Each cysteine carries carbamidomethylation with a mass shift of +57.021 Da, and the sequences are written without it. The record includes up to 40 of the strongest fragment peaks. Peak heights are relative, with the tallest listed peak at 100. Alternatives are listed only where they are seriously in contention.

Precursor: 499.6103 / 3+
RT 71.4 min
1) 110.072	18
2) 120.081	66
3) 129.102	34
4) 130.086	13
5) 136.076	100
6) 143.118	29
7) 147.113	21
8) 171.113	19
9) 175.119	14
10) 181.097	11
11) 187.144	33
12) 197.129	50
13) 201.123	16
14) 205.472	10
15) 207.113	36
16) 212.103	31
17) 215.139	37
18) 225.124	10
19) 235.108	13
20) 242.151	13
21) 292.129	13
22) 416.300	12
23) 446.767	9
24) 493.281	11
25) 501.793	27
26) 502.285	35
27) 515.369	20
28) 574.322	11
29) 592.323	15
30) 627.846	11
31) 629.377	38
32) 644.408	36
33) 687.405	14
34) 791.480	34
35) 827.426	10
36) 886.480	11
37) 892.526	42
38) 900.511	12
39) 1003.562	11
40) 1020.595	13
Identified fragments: F immonium = 120.081; y1-H2O = 129.102; y1-NH3 = 130.086; Y immonium = 136.076; y1 = 147.113; internal-AY-CO = 207.113; a2 = 215.139; b2-H2O = 225.124; internal-AY = 235.108; internal-YQ = 292.129; y3 = 416.300; y7++ = 446.767; y8-H2O++ = 501.793; y8-NH3++ = 502.285; y4 = 515.369; y9++ = 592.323; y10++ = 627.846; y5 = 644.408; y6 = 791.480; y7 = 892.526; y8-NH3 = 1003.562; y8 = 1020.595
Best candidate: ELAYQTFEVLRK
Assignment confidence: 0.99
Elemental formula: C69H109N17O20
Calculated monoisotopic mass: 1495.8035 Da
Matched intensity: 63%
Cleavages seen: 9 of 11
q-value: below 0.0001
Species: Homo sapiens
Precursor neutral mass: 1495.809 Da

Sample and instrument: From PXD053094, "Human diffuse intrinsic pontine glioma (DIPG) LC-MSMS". Derived from Homo sapiens. Conditions of this sample: material: anti-Flag immunoprecipitate from whole-cell lysate; extract: Flag affinity pull-down, SDS-PAGE gel bands. Protease: trypsin. Run on Q Exactive HF, fragmented with HCD.